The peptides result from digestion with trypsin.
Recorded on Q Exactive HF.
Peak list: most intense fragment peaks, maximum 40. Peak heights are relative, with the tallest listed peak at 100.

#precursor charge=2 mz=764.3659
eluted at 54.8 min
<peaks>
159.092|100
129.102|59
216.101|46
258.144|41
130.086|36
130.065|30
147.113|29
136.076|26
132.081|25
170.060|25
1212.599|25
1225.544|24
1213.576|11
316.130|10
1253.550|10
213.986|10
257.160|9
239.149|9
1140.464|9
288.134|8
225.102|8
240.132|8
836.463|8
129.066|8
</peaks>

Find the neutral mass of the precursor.
Mass (neutral) 1526.717 Da, computed as (m/z − 1.00728) × 2.

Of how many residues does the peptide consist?
11 residues.

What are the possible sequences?
WENFDREYLQK (almost certain, 99%)

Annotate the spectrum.
imm. W 159.092; y1-H2O 129.102; y2-NH3 258.144; y1-NH3 130.086; y1 147.113; imm. Y 136.076; y9 1212.599; b2 316.130; b9 1253.550; y2-H2O 257.160; b8 1140.464; a2 288.134; y6 836.463